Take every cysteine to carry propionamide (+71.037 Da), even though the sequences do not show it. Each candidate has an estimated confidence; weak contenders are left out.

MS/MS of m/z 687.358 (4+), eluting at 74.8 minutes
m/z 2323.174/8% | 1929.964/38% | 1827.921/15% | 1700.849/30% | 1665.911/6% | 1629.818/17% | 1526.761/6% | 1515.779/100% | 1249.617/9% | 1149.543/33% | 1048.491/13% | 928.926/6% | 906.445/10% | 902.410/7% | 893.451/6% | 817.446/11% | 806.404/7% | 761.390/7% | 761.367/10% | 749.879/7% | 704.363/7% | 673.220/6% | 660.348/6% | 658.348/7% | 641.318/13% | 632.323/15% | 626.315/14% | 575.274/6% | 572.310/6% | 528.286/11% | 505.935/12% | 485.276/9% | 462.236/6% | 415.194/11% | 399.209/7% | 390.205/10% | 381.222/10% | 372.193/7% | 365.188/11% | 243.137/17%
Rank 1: EIFISNITQANPGIVTCLENHPHK
Chance of being right: 0.99
Modifications: only the fixed ones
Theoretical neutral mass: 2745.3908 Da
Cleavages seen: 12 of 23
Protein: Ubiquitin-like modifier-activating enzyme 6 (UBA6, A0AVT1)
Residues: 215-238
Species: Homo sapiens
Neutral mass: 2745.403 Da
Assigned peaks:
mz,ion
243.137,b2
372.193,b3-H2O
381.222,y3
390.205,b3
415.194,internal-TQAN
462.236,internal-FISN
485.276,b4-H2O
505.935,y13^3+
572.310,b5-H2O
575.274,y9^2+
632.323,y5
704.363,b6
749.879,y13-NH3^2+
761.367,y6
806.404,y14-H2O^2+
817.446,b7
906.445,y16-NH3^2+
1048.491,y8
1149.543,y9
1515.779,y13
1629.818,y14
1700.849,y15
1929.964,y17

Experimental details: Sampled organism(s): Homo sapiens. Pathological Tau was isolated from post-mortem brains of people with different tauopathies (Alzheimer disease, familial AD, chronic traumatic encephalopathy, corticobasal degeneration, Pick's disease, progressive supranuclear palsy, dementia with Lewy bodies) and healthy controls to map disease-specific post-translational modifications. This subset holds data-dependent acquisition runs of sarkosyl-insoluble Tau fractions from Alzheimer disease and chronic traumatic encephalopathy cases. The sample: material: cerebral cortex; clinical group: chronic traumatic encephalopathy; extract: sarkosyl-insoluble fraction. The peptides result from digestion with trypsin. For these measurements the instrument was timsTOF Pro.